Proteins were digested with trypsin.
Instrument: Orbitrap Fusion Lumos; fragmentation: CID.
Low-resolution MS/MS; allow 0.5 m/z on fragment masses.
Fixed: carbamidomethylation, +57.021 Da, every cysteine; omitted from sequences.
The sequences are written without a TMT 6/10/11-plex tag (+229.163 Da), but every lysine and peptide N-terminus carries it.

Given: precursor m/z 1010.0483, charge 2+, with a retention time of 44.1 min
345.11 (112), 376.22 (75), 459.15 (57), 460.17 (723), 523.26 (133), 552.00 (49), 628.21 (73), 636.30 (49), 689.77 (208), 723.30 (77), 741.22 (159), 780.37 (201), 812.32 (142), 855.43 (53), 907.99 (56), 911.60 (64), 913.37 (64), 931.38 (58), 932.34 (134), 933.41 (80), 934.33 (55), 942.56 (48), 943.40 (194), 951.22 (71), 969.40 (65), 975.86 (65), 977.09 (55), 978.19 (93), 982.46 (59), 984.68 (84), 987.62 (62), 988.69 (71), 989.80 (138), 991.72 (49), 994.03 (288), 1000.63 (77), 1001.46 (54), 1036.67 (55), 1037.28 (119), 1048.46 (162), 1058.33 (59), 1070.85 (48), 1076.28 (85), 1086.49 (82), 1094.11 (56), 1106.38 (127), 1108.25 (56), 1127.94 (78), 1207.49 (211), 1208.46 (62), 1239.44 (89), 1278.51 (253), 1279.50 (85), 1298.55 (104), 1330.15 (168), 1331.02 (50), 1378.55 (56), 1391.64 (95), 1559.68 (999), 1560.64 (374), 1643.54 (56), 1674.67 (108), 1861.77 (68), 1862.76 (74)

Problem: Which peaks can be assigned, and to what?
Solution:
| m/z | ion |
|---|---|
| 376.22 | y1 |
| 523.26 | y2 |
| 636.30 | y3 |
| 780.37 | y5 |
| 943.40 | y6 |
| 1106.38 | y7 |
| 1207.49 | y8 |
| 1278.51 | y9 |
| 1391.64 | y10 |
| 1559.68 | y12 |
| 1674.67 | y13 |
| 345.11 | b1 |
| 460.17 | b2 |
| 628.21 | b4 |
| 741.22 | b5 |
| 812.32 | b6 |
| 913.37 | b7 |
| 1076.28 | b8 |
| 1239.44 | b9 |
| 1643.54 | b13 |
| 1058.33 | b8-H2O |
| 1048.46 | a8 |
| 1208.46 | y8 M+1 |
| 1279.50 | y9 M+1 |
| 1560.64 | y12 M+1 |

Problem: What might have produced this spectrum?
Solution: DDPALATYYGSLFK
Reliability: high

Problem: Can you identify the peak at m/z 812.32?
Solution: At m/z 812.32 the ion is b6, which denotes the first 6 residues (DDPALA), charge 1+.

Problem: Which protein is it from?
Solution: Ribosomal oxygenase 2 (RIOX2, Q8IUF8), residues 69 to 82.